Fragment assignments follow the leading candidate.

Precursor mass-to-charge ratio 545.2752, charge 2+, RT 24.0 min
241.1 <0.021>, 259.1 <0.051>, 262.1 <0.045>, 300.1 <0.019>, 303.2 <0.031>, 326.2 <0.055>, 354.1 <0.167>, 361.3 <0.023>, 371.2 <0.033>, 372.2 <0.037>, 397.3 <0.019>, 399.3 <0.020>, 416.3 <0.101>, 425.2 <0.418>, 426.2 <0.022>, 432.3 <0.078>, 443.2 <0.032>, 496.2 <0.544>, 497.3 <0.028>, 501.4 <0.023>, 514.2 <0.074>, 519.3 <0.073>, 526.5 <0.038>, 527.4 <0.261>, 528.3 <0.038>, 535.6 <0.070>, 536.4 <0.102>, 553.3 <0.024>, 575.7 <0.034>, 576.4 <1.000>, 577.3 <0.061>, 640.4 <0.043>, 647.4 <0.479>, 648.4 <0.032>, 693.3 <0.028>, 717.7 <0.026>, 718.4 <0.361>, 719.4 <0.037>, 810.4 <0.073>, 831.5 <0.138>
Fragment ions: 262.1 y2 +DK | 361.3 y3 +V | 432.3 y4 +A | 519.3 y5 +S | 576.4 y6 +G | 647.4 y7 +A | 718.4 y8 +A | 831.5 y9 +I | 416.3 y9^2 | 259.1 b2 +EE | 372.2 b3 +I | 443.2 b4 +A | 514.2 b5 +A | 241.1 b2-H2O | 354.1 b3-H2O | 425.2 b4-H2O | 496.2 b5-H2O | 553.3 b6-H2O | 640.4 b7-H2O | 810.4 b9-H2O | 536.4 precursor-H2O^2 | 497.3 b5-H2O 13C | 577.3 y6 13C | 648.4 y7 13C | 719.4 y8 13C
Putative peptide: EEIAAGSAVDK (high, 99%)
Modified residues: none; Molecular formula: C45H76N12O19; Calculated monoisotopic mass: 1088.5350 Da; Error: +0.8 ppm; Bonds covered: 8 of 10; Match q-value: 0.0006; Protein: Multifunctional fusion protein (secD, A0A1M6EX27); Residues: 359-369; Taxon: Butyrivibrio fibrisolvens; Precursor neutral mass: 1088.536 Da; Residues whose order the peaks leave open: D10-K11

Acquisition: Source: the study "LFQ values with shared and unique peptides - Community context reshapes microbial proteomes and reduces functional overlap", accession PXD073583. Recorded for this sample: medium: YCFA medium. Cleavage enzyme: trypsin. Fragmentation: CID. Fragment m/z values are accurate only to about 0.5.